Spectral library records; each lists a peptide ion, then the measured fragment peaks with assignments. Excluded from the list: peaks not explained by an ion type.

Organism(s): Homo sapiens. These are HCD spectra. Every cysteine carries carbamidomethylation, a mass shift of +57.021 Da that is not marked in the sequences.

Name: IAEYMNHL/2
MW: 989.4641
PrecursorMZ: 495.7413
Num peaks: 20
102.0555 14 immonium E
104.0535 12 immonium M
110.0717 40 immonium H
136.0759 30 immonium Y
157.1338 100 a2+
173.0926 14 int(AE-CO)
185.1288 68 b2+
201.0876 15 int(AE)
251.1507 11 y2-H2O+
252.1093 18 int(NH)
269.1611 67 y2+
366.1780 12 y3-NH3+
383.2044 32 y3+
514.2435 23 y4+
660.2823 12 y5-NH3+
677.3079 37 y5+
788.3339 21 y6-H2O+
806.3492 41 y6+
860.3627 15 y7-NH3+
877.3863 48 y7+
Chance of being right: 99%

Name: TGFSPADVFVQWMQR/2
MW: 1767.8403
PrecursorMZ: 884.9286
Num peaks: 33
120.0811 66 immonium F
141.1023 5 int(PA-CO)
159.0765 10 b2+
169.0971 6 int(PA)
175.1192 14 y1+
185.0924 4 int(SP)
207.1130 6 int(FS-CO)
235.1081 12 int(FS)
284.1244 28 int(PAD)
292.1299 4 int(GFS)
303.1781 8 y2+
306.1450 20 b3+
371.1563 11 int(SPAD)
375.1667 12 b4-H2O+
383.1927 11 int(PADV)
393.1775 10 b4+
434.2189 12 y3+
530.2613 7 int(PADVF)
620.2979 24 y4+
629.3309 4 int(PADVFV)
658.2841 4 b7-H2O+
688.8441 7 y11++
731.3318 6 y5-NH3+
748.3557 38 y5+
847.4249 38 y6+
977.4668 4 y7-NH3+
994.4932 82 y7+
1093.5613 38 y8+
1208.5881 38 y9+
1279.6257 27 y10+
1359.6550 4 y11-NH3+
1376.6803 100 y11+
1463.7122 20 y12+
Chance of being right: 99%

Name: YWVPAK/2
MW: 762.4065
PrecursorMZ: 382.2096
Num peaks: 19
129.1021 19 y1-H2O+
130.0861 12 y1-NH3+
136.0755 89 immonium Y
141.1021 5 int(PA-CO)
147.1126 27 y1+
159.0914 9 immonium W
169.0968 8 int(PA)
169.1328 7 int(VP-CO)
197.1281 10 int(VP)
200.1395 5 y2-H2O+
218.1493 17 y2+
268.1652 7 int(VPA)
297.1901 7 y3-H2O+
315.2020 100 y3+
322.1542 35 a2+
350.1488 22 b2+
396.2594 7 y4-H2O+
414.2704 51 y4+
600.3472 8 y5+
Chance of being right: 99%

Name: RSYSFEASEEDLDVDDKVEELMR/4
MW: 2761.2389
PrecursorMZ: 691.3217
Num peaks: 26
102.0554 37 immonium E
120.0811 38 immonium F
175.1190 12 y1+
217.0819 17 int(SE)
494.2360 25 b4+
548.2863 13 y4+
567.7766 17 y9++
617.3112 21 y10++
641.3045 57 b5+
674.8245 28 y11++
677.3293 18 y5+
731.3669 31 y12++
770.3473 100 b6+
776.3953 14 y6+
788.8804 49 y13++
841.3850 65 b7+
844.3948 17 y14-H2O++
844.8975 21 y14-H2O++ iso1
853.4024 74 y14++
910.4073 21 b8-H2O+
917.9213 31 y15++
928.4185 18 b8+
961.4394 33 y16++
961.9386 45 y16++ iso1
996.9576 25 y17++
1134.5436 15 y9+
Chance of being right: 99%

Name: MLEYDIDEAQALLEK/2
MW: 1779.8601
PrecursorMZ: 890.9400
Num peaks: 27
101.0713 6 immonium Q
102.0553 7 immonium E
104.0531 15 immonium M
129.1021 28 y1-H2O+
130.0862 7 y1-NH3+
136.0755 22 immonium Y
147.1125 12 y1+
201.1227 7 int(DI-CO)
215.1386 9 int(LE-CO)
217.1364 100 a2+
229.1176 6 int(DI)
243.1329 17 int(LE)
245.0770 7 int(DE)
245.1312 43 b2+
258.1443 10 y2-H2O+
276.1552 9 y2+
316.1129 7 int(DEA)
346.1772 6 a3+
374.1735 24 b3+
389.2380 13 y3+
502.3229 12 y4+
573.3599 11 y5+
772.4568 9 y7+
901.4969 6 y8+
1016.5226 15 y9+
1129.6102 6 y10+
1244.6343 7 y11+
Chance of being right: 99%

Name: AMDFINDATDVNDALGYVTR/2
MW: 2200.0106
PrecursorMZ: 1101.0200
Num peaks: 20
175.0907 12 a2+
175.1192 42 y1+
201.1234 16 int(VT)
203.0849 21 b2+
276.1653 15 y2+
300.1541 15 int(DAL)
318.1118 100 b3+
375.2327 20 y3+
437.1836 17 a4+
465.1757 21 b4+
595.3207 52 y5+
708.4070 15 y6+
779.4413 62 y7+
1008.5179 69 y9+
1107.5886 57 y10+
1222.6132 46 y11+
1323.6592 63 y12+
1394.6847 21 y13+
1509.7205 22 y14+
1623.7706 59 y15+
Chance of being right: 99%